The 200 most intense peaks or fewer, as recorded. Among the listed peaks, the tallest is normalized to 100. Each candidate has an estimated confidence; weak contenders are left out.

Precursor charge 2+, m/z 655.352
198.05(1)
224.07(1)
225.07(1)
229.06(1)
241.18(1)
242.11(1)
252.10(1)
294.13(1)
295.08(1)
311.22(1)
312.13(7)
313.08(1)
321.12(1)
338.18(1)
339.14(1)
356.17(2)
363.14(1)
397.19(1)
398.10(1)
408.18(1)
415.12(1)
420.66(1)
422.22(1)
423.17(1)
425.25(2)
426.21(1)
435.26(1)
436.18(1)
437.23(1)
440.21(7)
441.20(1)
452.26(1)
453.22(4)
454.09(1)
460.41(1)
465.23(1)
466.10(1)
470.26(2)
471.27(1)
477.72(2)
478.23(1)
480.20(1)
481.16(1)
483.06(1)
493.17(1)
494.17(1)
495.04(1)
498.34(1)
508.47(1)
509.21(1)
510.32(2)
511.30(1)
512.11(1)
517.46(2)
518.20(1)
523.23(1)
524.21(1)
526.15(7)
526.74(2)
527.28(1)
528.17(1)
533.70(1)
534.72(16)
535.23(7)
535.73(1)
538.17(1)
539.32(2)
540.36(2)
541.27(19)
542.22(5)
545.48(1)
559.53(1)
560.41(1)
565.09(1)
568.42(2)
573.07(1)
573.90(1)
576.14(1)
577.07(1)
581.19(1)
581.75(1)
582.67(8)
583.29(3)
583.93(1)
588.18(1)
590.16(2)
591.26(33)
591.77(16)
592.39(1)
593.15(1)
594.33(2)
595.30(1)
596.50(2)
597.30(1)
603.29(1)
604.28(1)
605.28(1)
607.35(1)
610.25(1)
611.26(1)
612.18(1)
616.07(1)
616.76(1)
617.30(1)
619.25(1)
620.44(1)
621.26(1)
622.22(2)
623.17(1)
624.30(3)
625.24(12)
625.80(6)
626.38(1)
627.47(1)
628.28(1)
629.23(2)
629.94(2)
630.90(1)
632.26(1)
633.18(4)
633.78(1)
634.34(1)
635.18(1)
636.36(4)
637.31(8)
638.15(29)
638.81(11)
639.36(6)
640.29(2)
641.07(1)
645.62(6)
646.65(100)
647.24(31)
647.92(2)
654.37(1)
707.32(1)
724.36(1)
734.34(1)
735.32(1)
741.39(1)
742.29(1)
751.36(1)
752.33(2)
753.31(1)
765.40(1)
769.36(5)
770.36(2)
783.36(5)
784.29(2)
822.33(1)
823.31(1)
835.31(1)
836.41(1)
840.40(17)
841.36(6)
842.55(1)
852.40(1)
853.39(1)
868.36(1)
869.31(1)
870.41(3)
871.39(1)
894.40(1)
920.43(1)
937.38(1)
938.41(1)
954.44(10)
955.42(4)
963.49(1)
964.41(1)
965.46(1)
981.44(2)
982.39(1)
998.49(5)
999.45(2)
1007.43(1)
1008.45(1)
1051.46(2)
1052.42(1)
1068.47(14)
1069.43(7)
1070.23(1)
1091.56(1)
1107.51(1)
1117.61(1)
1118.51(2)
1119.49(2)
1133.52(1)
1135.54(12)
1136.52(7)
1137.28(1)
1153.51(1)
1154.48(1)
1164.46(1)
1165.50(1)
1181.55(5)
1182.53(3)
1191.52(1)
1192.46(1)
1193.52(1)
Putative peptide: KLNNGEITQHR
ID confidence: very strong, 99%
Not ruled out: n/a
PTMs: none
Monoisotopic mass: 1308.6898 Da
Intensity explained: 65%
Source protein: C4b-binding protein alpha chain (C4BPA, P04003)
Protein positions: 369-379
Measured neutral mass: 1308.689 Da
Peptide ends: one end was not made by the enzyme
Identified fragments:
  312.13 y2
  440.21 y3
  441.20 y3 isotope
  453.22 b4-NH3
  454.09 b4-NH3 isotope
  470.26 b4
  471.27 b4 isotope
  510.32 b5-NH3
  534.72 y9^2+
  541.27 y4
  542.22 y4 isotope
  591.26 y10^2+
  636.36 y5-H2O
  637.31 y5-NH3
  638.15 b6-H2O
  646.65 precursor-H2O^2+
  647.24 precursor-NH3^2+
  752.33 b7-NH3
  753.31 b7-NH3 isotope
  769.36 b7
  770.36 b7 isotope
  783.36 y6
  784.29 y6 isotope
  840.40 y7
  841.36 y7 isotope
  870.41 b8
  871.39 b8 isotope
  954.44 y8
  955.42 y8 isotope
  998.49 b9
  999.45 b9 isotope
  1051.46 y9-NH3
  1052.42 y9-NH3 isotope
  1068.47 y9
  1069.43 y9 isotope
  1118.51 b10-NH3
  1119.49 b10-NH3 isotope
  1135.54 b10
  1136.52 b10 isotope
  1181.55 y10
  1182.53 y10 isotope

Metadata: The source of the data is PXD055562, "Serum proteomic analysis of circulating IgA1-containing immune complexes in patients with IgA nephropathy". Sampled organism(s): Homo sapiens. The proteins had been digested by trypsin. Measured on LTQ Orbitrap Velos. The fragment scans are low resolution (about ±0.5 m/z).